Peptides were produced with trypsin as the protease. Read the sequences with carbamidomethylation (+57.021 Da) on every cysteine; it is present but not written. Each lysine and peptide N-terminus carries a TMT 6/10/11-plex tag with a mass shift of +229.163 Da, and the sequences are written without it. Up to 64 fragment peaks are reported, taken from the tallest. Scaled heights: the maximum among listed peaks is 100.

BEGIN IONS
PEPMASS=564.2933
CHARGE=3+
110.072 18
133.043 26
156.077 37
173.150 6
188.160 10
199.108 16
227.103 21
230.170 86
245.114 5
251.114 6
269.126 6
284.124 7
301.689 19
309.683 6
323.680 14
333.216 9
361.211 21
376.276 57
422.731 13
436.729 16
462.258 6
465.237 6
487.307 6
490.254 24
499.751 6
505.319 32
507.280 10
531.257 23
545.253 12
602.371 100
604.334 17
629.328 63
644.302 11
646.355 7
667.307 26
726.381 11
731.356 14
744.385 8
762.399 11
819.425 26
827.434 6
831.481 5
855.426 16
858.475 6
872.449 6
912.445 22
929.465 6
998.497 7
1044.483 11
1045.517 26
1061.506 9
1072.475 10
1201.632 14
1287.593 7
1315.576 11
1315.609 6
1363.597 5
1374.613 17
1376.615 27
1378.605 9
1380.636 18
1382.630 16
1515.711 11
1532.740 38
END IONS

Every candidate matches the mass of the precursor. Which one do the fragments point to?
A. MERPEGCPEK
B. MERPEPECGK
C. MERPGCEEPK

A = MERPEGCPEK.

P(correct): 99%
Ion assignments: imm C(cam) (133.043), internal PE-CO (199.108), internal PE (227.103), tag ion (230.170), internal PEG (284.124), y3++ (301.689), b3++ (323.680), a1+ (333.216), b1+ (361.211), y1+ (376.276), b5++ (436.729), a2+ (462.258), b6++ (465.237), y2-H2O+ (487.307), b2+ (490.254), y2+ (505.319), b7++ (545.253), y3+ (602.371), b3-NH3+ (629.328), b3+ (646.355), b4-NH3+ (726.381), y4-H2O+ (744.385), y4+ (762.399), y5+ (819.425), b5-NH3+ (855.426), b5+ (872.449), b6-NH3+ (912.445), b6+ (929.465), y7+ (1045.517), b7-NH3+ (1072.475), b9+ (1315.609)